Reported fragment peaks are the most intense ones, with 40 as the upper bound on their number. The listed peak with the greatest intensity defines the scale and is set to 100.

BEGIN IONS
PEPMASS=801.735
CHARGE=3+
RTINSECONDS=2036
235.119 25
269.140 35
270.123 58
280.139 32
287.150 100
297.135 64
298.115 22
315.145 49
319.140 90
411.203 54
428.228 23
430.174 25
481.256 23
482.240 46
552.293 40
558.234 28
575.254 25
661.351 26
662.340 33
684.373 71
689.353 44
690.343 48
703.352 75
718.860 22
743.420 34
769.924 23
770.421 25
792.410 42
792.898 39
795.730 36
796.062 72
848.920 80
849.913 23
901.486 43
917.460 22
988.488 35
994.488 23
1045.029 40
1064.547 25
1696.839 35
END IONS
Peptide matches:
#1 QWIAAHPYKDEYVVKQQHY: 99%
Modified residues: none
Intensity explained: 74%
Bond coverage: 10 of 18
Source protein: Pupal cuticle protein Edg-78E (HERILL_LOCUS13157, A0A7R8V1W0)
Protein positions: 113-131
Species: Hermetia illucens
Observed mass: 2402.183 Da
Matched peaks: y2 +HY 319.140, y4 +QQ 575.254, y5 +K 703.352, y7 +VV 901.486, y8 +Y 1064.547, y11^2+ +KDE 718.860, y13 +PY 1696.839, y13^2+ 848.920, y14^2+ +H 917.460, y16^2+ +AA 988.488, y17^2+ +I 1045.029, b2 +QW 315.145, b3 +I 428.228, y3-NH3 430.174, y4-NH3 558.234, b2-H2O 297.135, b2-NH3 298.115, b3-NH3 411.203, b4-H2O 481.256, b4-NH3 482.240, b5-H2O 552.293, b6-H2O 689.353, b6-NH3 690.343, a2 287.150, parent-H2O^3+ 795.730, parent-NH3^3+ 796.062, internal-HP 235.119, internal-AAH 280.139

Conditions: Sample from Hermetia illucens. Whole larvae collected 24 h after injection were ground in liquid nitrogen and lysed in 8 M urea with protease inhibitor, sonicated and centrifuged; peptides were collected by ultrafiltration and analysed by EASY-nLC 1200 nanoLC-MS/MS on a Q Exactive HF-X. The sample: material: whole larvae; time: fifth-instar larvae, 24 h after challenge; treatment: untreated control; extract: 8 M urea lysate, ultrafiltration filtrate (peptides). A protease was not used on the sample before the peptides were measured. Instrument: Q Exactive HF-X (fragmentation by HCD).